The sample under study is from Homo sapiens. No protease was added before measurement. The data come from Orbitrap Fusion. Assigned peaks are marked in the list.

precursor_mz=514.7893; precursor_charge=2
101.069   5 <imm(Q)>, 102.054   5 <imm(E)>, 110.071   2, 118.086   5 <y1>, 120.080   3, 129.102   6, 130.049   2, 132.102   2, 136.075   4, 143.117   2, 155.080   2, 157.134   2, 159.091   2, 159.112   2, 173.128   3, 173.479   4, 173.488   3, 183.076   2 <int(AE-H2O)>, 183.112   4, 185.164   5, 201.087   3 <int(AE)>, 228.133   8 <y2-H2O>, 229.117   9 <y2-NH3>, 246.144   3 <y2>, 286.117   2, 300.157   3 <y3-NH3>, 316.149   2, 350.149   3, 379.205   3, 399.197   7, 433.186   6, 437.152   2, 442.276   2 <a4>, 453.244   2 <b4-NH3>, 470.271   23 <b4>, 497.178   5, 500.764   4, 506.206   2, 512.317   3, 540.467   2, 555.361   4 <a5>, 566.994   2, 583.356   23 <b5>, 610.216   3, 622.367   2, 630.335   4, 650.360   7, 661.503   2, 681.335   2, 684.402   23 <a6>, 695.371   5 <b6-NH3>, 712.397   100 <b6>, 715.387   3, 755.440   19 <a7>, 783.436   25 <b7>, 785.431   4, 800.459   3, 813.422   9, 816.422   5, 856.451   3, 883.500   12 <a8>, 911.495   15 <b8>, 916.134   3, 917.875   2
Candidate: RLAELEAQV - 99%
PTMs: none | Precursor mass error: -2.1 ppm | Intensity explained: 67% | Bonds covered: 5 of 8 | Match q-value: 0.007 | Protein match: Fas-binding factor 1 (FBF1, Q8TES7) | Residues: 589-597 | Neutral mass: 1027.564 Da | Residues whose order the peaks leave open: R1-E4